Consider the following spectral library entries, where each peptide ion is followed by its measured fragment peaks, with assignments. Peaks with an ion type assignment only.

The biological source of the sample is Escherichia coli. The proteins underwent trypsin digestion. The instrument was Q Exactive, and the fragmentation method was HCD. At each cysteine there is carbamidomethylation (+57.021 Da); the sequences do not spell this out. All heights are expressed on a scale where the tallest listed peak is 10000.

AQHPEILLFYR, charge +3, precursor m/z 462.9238
[110.071, 5386] "imm(H)";
[112.087, 504] "imm(R-17)";
[120.081, 7085] "imm(F)";
[136.076, 2859] "imm(Y)";
[158.092, 1183] "y(1)-17";
[175.119, 5293] "y(1)";
[199.107, 695] "internal PE-28";
[199.180, 1315] "internal IL-28";
[227.102, 1693] "internal PE";
[227.175, 674] "internal IL";
[233.164, 1410] "internal LF-28";
[235.119, 1462] "internal HP";
[243.130, 398] "y(3)(2+)";
[261.160, 1164] "internal LF";
[266.123, 399] "internal QH";
[282.131, 396] "b(5)(2+)";
[283.143, 2029] "internal FY-28";
[311.139, 424] "internal FY";
[319.150, 2241] "b(3)-18";
[321.155, 3125] "y(2)-17";
[337.161, 6489] "b(3)";
[338.184, 2983] "y(2)";
[340.186, 1245] "internal PEI";
[346.151, 1434] "internal HPE-18";
[364.160, 1014] "internal HPE";
[468.224, 914] "y(3)-17";
[477.243, 728] "internal HPEI";
[485.250, 10000] "y(3)";
[535.259, 618] "a(5)";
[563.256, 3896] "b(5)";
[598.334, 8188] "y(4)";
[648.345, 1899] "a(6)";
[676.340, 3945] "b(6)";
[711.417, 2128] "y(5)";
[761.425, 425] "a(7)";
[789.423, 1541] "b(7)"
Certainty: near certain

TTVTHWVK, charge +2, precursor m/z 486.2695
[72.081, 5806] "imm(V)";
[74.060, 3701] "a(1)";
[84.081, 4797] "imm(K-17)";
[110.071, 4614] "imm(H)";
[129.102, 6855] "y(1)-18";
[130.086, 10000] "y(1)-17";
[147.113, 4268] "y(1)";
[159.091, 1174] "imm(W)";
[173.128, 2455] "internal TV-28";
[175.107, 4814] "a(2)";
[185.092, 2686] "b(2)-18";
[201.123, 891] "internal TV";
[203.102, 3076] "b(2)";
[239.114, 2527] "internal TH";
[246.181, 858] "y(2)";
[284.160, 964] "b(3)-18";
[286.154, 489] "internal WV";
[296.150, 682] "internal HW-28";
[320.172, 628] "internal VTH-18";
[324.145, 1315] "internal HW";
[335.687, 414] "y(5)(2+)";
[338.183, 1823] "internal VTH";
[385.221, 948] "y(6)(2+)";
[423.213, 637] "internal HWV";
[425.192, 2222] "internal THW";
[432.260, 2756] "y(3)";
[524.261, 2369] "internal VTHW";
[569.319, 1342] "y(4)";
[670.367, 2086] "y(5)";
[769.435, 1542] "y(6)"
Certainty: near certain

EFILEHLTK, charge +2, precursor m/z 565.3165
[84.045, 594] "imm(E-18)";
[84.081, 1195] "imm(K-17)";
[86.097, 10000] "imm(L/I)";
[102.055, 861] "a(1)";
[110.071, 2433] "imm(H)";
[120.081, 3215] "imm(F)";
[129.102, 969] "y(1)-18";
[130.086, 938] "y(1)-17";
[147.113, 1333] "y(1)";
[199.180, 614] "internal IL-28";
[215.139, 276] "internal LT";
[223.155, 765] "internal HL-28";
[227.176, 187] "internal IL";
[230.150, 166] "y(2)-18";
[231.135, 171] "y(2)-17";
[233.165, 737] "internal FI-28";
[243.134, 243] "internal LE";
[248.160, 1029] "y(2)";
[249.099, 619] "internal EH-18";
[249.123, 6362] "a(2)";
[251.150, 1703] "internal HL";
[259.107, 1011] "b(2)-18";
[261.160, 168] "internal FI";
[267.108, 1126] "internal EH";
[277.118, 2472] "b(2)";
[334.186, 159] "internal HLT-18";
[352.197, 372] "internal HLT";
[361.243, 973] "y(3)";
[362.180, 480] "internal LEH-18";
[370.719, 342] "y(6)(2+)";
[372.190, 649] "b(3)-18";
[380.192, 3206] "internal LEH";
[390.203, 296] "b(3)";
[427.258, 151] "y(7)(2+)";
[480.293, 175] "y(4)-18";
[481.238, 317] "internal EHLT";
[493.276, 1431] "internal ILEH";
[498.302, 1445] "y(4)";
[609.333, 556] "y(5)-18";
[627.345, 1310] "y(5)";
[722.419, 264] "y(6)-18";
[740.429, 2610] "y(6)";
[751.378, 187] "b(6)-18";
[853.512, 1063] "y(7)"
Certainty: near certain